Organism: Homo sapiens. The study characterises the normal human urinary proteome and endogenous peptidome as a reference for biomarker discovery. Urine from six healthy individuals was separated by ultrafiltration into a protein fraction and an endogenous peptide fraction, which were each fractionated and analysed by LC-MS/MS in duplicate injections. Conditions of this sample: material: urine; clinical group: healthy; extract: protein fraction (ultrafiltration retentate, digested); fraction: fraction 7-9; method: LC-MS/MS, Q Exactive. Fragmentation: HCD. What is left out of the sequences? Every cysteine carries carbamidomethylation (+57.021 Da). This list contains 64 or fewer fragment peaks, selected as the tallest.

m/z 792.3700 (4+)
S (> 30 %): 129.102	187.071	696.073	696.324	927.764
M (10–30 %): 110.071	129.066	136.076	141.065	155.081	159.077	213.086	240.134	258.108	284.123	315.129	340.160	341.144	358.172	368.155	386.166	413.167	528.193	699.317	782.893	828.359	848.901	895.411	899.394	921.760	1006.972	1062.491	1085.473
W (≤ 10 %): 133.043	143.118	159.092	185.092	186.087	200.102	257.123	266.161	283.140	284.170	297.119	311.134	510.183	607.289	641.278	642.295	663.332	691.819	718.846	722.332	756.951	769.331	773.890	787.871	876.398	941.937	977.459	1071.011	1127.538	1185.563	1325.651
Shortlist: {"GEAGAPGEEDIQGPTKADTEKWAEGGGHSRE": 0.90}
Modifications: none; Formula: C131H200N40O52; Precursor error: +8.6 ppm; Bonds covered: 16 of 30; Species: Homo sapiens; Observed mass: 3165.451 Da; Order not fixed by the main ion series: G1-E2, E8-D10, G13-D18, T19-E20, G26-E31
Annotated peaks: imm(H) 110.07, internal AG 129.07, internal PG 155.08, a_2 159.08, imm(W) 159.09, internal QG 186.09, b_2 187.07, internal AGA 200.10, b_3 258.11, internal QGP 283.14, internal PGE 284.12, b_4-H2O 297.12, b_4 315.13, a_5 358.17, b_5-H2O 368.16, b_5 386.17, internal PGEE 413.17, internal PGEED 528.19, y_11^2+ 607.29, internal PGEEDI 641.28, y_6 642.30, y_7 699.32, y_13^2+ 722.33, y_8 828.36, y_24^3+ 876.40, y_25^3+ 895.41, y_9 899.39, y_26^3+ 927.76, y_19^2+ 1006.97, y_20-NH3^2+ 1062.49, y_20^2+ 1071.01, y_10 1085.47, y_21^2+ 1127.54